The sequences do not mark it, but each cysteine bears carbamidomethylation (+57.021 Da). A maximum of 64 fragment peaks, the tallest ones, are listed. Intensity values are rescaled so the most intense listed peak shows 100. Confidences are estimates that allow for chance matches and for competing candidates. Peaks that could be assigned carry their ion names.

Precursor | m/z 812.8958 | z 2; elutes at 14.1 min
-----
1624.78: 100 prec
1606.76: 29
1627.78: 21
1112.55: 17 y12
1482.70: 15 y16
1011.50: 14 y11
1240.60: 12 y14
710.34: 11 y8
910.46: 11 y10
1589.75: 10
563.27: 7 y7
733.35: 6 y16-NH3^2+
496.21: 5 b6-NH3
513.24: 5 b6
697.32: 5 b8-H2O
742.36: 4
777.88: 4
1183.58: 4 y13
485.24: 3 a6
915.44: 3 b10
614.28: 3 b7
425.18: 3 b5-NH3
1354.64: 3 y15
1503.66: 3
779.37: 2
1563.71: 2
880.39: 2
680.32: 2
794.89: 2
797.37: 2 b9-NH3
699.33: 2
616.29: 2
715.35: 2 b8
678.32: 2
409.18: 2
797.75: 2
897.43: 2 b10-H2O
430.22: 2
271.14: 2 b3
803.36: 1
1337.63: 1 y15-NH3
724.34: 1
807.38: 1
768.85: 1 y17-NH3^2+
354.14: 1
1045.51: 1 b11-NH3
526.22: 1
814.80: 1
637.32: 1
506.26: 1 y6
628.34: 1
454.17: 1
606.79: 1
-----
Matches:
1. AAQNGATTVTFGGGASSK - 99%
Molecular formula: C67H109N21O26
Calculated monoisotopic mass: 1623.7853 Da
Organism: Periconia digitata
Neutral mass: 1623.777 Da

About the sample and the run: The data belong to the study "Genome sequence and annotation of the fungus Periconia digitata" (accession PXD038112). Taxonomy: Periconia digitata. Protease: trypsin. Instrument | timsTOF Pro.